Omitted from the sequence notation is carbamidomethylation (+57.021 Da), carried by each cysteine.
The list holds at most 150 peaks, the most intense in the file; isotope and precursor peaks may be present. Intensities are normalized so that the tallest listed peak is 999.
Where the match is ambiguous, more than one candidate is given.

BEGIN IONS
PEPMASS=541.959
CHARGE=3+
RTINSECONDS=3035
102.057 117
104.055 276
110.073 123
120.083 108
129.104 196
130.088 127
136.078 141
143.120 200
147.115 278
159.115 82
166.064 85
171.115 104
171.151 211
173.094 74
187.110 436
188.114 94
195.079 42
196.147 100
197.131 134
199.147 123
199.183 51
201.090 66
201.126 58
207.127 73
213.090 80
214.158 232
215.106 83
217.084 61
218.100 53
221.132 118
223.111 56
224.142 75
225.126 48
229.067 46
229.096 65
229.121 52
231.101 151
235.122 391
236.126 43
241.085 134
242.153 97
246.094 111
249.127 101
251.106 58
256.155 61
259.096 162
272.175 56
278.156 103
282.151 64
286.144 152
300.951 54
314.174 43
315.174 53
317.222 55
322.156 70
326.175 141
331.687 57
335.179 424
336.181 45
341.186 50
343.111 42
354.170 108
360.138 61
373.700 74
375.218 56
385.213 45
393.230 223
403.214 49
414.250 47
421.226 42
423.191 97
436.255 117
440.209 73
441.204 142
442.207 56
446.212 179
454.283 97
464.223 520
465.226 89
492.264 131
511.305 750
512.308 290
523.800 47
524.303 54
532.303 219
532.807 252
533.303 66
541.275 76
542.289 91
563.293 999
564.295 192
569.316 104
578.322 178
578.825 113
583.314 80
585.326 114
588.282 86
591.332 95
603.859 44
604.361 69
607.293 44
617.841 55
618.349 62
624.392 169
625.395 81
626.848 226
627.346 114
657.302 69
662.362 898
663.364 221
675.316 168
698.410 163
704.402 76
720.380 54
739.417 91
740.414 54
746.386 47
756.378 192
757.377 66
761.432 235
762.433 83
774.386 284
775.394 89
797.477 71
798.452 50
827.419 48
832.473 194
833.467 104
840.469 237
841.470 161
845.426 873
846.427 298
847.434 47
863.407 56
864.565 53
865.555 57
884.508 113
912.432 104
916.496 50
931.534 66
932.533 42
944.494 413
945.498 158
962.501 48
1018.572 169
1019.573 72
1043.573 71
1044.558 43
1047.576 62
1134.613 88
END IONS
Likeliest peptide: EEIPHSVAVVVEGMK
Reliability: near certain
Modifications: none | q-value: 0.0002 | Species: Carnobacterium maltaromaticum
Annotated peaks:
102.06 a1
104.06 imm M
110.07 imm H
129.10 y1-H2O
130.09 y1-NH3
143.12 int VA-CO
147.12 y1
159.12 int SV-CO
171.12 int VA
171.15 int VV-CO
187.11 int SV
188.11 int SV isotope
199.15 int VV
201.13 int VE-CO
207.13 int PH-CO
229.12 int VE
231.10 a2
235.12 int PH
236.13 int PH isotope
241.09 b2-H2O
259.10 b2
278.16 y2
282.15 y5^2
286.14 int VEG
322.16 int PHS
331.69 y6^2
335.18 y3
336.18 y3 isotope
354.17 b3-H2O
385.21 int VVEG
421.23 int PHSV
446.21 y4-H2O
464.22 y4
465.23 y4 isotope
492.26 int PHSVA
563.29 y5
564.30 y5 isotope
569.32 y11-H2O^2
578.32 y11^2
578.83 y11^2 isotope
588.28 b5-H2O
591.33 int PHSVAV
617.84 y12-H2O^2
618.35 y12-H2O^2 isotope
626.85 y12^2
627.35 y12^2 isotope
662.36 y6
663.36 y6 isotope
675.32 b6-H2O
761.43 y7
762.43 y7 isotope
774.39 b7-H2O
775.39 b7-H2O isotope
832.47 y8
845.43 b8-H2O
846.43 b8-H2O isotope
847.43 b8-H2O 2nd isotope
931.53 y9
932.53 y9 isotope
944.49 b9-H2O
945.50 b9-H2O isotope
962.50 b9
1018.57 y10
1019.57 y10 isotope
1043.57 b10-H2O
Likely also present: MNNMSYSVLMHGLK, charge 3, m/z 542.27; its peaks: b2 246.09, y3 317.22, b3 360.14, y4 454.28, y5 585.33, y6 698.41, y7 797.48, y8 884.51, y9 1047.58, y10 1134.61

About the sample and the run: Conditions of this sample: material: bacterial cells; medium: meat simulation medium; time: exponential growth phase. Peptides were produced with trypsin as the protease. Recorded with HCD fragmentation (instrument: Q Exactive HF-X).